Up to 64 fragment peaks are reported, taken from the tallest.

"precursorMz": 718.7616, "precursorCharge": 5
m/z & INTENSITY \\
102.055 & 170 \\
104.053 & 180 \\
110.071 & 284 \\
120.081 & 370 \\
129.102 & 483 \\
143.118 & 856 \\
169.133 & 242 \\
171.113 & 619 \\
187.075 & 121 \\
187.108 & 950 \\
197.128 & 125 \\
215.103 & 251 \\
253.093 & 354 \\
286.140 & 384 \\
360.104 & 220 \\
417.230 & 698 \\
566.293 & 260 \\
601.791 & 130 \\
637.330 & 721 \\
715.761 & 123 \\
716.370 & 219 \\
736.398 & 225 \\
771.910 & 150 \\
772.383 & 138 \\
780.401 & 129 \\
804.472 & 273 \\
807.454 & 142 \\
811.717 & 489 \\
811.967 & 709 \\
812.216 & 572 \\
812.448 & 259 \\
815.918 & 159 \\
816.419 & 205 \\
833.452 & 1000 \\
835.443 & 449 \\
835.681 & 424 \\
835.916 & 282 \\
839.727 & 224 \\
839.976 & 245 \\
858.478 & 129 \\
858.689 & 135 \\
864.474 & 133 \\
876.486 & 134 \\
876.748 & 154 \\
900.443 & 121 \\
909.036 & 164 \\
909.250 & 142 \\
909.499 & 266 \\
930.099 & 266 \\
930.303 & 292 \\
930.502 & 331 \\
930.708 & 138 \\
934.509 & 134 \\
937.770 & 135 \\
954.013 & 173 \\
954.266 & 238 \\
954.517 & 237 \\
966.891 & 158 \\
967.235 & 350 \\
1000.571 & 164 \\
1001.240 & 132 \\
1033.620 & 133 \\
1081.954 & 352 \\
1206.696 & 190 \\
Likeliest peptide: HDPRYLQEYIKTGINMAQSAASDHDFTVLIR (confidence 60%) / other (confidence 40%)
Neutral mass: 3588.772 Da
Peak annotations: y8 at 1000.57 | y11^2 +ASD at 637.33 | y13^2 +SA at 716.37 | y14^2 +Q at 780.40 | y15^2 +A at 815.92 | b2 +HD at 253.09 | b9^2 at 601.79 | immonium E at 102.06 | immonium M at 104.05 | immonium H at 110.07 | immonium F at 120.08 | y15^2 13C at 816.42

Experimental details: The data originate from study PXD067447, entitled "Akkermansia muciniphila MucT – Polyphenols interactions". Biological source: Akkermansia muciniphila ATCC BAA-835. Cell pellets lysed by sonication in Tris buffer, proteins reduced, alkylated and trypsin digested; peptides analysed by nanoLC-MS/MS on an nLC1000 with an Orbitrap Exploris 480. Sample conditions: strain: MucT (ATCC BAA-835); material: cells; medium: basal medium; treatment: vehicle control; time: 12 h. The digestion used trypsin. Tandem mass spectra were obtained on Orbitrap Exploris 480 by means of HCD fragmentation.